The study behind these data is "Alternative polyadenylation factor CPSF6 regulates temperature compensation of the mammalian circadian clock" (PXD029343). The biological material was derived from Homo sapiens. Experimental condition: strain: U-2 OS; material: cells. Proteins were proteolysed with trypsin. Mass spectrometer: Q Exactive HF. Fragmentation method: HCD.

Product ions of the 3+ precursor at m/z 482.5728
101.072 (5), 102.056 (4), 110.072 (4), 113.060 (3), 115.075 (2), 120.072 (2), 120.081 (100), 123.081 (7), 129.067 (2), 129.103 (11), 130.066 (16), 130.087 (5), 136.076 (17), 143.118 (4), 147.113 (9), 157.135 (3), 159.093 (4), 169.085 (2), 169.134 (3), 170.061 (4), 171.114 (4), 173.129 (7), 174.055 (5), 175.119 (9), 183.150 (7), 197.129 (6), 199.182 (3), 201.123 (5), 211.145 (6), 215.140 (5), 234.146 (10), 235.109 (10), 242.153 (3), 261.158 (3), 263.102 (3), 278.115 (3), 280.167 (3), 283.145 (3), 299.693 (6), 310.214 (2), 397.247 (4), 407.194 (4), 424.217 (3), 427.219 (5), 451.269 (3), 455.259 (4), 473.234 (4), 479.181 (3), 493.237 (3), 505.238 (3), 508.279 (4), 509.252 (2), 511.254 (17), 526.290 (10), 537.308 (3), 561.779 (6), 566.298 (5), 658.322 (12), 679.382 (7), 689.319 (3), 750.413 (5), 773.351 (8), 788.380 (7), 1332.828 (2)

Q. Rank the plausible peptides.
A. VPLSEFDFSW[Trp->Kynurenin]SK, very likely, 90%

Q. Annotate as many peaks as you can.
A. y1 147.113 | y2 234.146 | y3 424.217 | y4 511.254 | y5 658.322 | y6 773.351 | b2 197.129 | b3 310.214 | b4 397.247 | b5 526.290 | b7 788.380 | y1-18 129.103 | y1-17 130.087 | y3-17 407.194 | y4-18 493.237 | b5-18 508.279 | a2 169.134 | int LS-28 173.129 | int PL-28 183.150 | int LS 201.123 | int PL 211.145 | int FS 235.109 | int FD 263.102 | int SW[Trp->Kynurenin] 278.115 | int PLSE 427.219 | int SEFD 479.181 | int PLSEFD 689.319 | immonium E 102.056 | immonium F 120.081 | immonium W 159.093